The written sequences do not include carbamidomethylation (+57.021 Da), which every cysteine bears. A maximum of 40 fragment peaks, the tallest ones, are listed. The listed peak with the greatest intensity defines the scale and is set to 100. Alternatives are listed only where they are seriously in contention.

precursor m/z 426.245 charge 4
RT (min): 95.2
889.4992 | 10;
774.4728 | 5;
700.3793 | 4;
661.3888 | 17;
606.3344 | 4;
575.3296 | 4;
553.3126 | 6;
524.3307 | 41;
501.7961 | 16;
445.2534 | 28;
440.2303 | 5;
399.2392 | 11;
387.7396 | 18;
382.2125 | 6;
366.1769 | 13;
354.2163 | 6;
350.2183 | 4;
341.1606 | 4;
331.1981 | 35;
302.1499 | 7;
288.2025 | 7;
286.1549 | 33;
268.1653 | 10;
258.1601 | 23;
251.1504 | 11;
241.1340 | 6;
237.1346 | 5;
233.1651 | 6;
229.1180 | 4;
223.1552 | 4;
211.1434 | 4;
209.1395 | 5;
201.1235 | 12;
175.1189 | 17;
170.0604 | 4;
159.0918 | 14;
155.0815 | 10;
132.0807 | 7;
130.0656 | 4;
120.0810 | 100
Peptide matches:
#1 WVLPGFIDLHVHLR: 99%
Modified residues: none
Chemical formula: C83H124N22O17
Calculated monoisotopic mass: 1700.9515 Da
Share of listed intensity explained: 90%
Bonds covered: 10 of 13
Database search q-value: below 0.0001
Source protein: Dihydroorotase (pyrC, Q1D6L8)
Protein positions: 55-68
Species: Myxococcus xanthus
Precursor neutral mass: 1700.951 Da
Peak identities:
ion	m/z
y1	175.1189
y2	288.2025
y4	524.3307
y5	661.3888
y5^2+	331.1981
y6	774.4728
y6^2+	387.7396
y7	889.4992
y7^2+	445.2534
y8^2+	501.7961
y9^2+	575.3296
b2	286.1549
b3	399.2392
b5	553.3126
b6	700.3793
a2	258.1601
PG internal	155.0815
ID-28 internal	201.1235
HV-28 internal	209.1395
LP internal	211.1434
LH-28 internal	223.1552
ID internal	229.1180
HV internal	237.1346
LH internal	251.1504
LPG internal	268.1653
PGF internal	302.1499
LHV internal	350.2183
DLH internal	366.1769
F immonium	120.0810
W immonium	159.0918

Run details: The sample derives from Myxococcus xanthus DK 1622. The sample: strain: DK1622 derivative. Cleaved with trypsin. Instrument of acquisition: Q Exactive.